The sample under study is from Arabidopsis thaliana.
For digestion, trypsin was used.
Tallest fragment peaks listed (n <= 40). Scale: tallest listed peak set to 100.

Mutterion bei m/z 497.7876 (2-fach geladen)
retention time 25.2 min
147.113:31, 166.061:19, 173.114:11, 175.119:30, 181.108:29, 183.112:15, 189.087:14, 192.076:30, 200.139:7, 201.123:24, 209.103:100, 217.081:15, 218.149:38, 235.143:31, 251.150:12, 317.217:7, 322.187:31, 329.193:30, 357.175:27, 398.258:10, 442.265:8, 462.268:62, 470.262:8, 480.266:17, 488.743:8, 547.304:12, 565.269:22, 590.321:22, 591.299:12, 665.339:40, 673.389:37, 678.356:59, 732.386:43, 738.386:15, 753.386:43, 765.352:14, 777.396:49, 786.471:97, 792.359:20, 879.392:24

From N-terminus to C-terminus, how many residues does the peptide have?
Length: 9 residues.

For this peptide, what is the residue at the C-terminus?
K, that is, lysine.

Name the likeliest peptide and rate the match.
1. AHLENLVAK, 0.99

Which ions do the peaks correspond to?
209.103 [b2] | 786.471 [y7] | 462.268 [y8(2+)] | 678.356 [b6] | 218.149 [y2] | 673.389 [y6] | 322.187 [b3] | 147.113 [y1] | 181.108 [a2] | 357.175 [int LEN] | 201.123 [y2-NH3] | 565.269 [b5] | 251.150 [int HL] | 470.262 [int LENL] | 317.217 [y3] | 200.139 [y2-H2O]

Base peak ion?
The ion b2 gives the peak at m/z 209.103; it corresponds to the first 2 residues (AH), charge 1+.